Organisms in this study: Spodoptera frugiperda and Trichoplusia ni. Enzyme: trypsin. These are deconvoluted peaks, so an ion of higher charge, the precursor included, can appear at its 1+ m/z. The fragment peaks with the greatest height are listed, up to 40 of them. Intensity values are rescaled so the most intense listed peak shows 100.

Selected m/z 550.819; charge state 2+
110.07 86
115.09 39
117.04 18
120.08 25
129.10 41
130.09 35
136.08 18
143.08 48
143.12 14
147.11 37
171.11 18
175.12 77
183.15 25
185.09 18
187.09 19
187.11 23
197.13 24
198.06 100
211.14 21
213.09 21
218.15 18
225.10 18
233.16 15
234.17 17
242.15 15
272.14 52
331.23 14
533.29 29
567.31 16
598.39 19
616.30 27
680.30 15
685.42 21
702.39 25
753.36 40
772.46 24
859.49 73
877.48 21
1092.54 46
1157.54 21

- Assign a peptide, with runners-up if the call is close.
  {"AAVSSSGPLLAK": "99%"}

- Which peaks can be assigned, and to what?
  a2 (115.09), y1-H2O (129.10), y1-NH3 (130.09), b2 (143.08), y1 (147.11), y2 (218.15), b3 (242.15), y3 (331.23), y6 (598.39), y7 (685.42), y8 (772.46), y9 (859.49)

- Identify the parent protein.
  SFRICE_002992 (SFRICE_002992, A0A2H1VNZ5, Spodoptera frugiperda), residues 196 to 207; it is shared, with other genes numbering 2.

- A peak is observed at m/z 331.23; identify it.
  m/z 331.23 represents y3, namely the last 3 residues (LAK), charge 1+.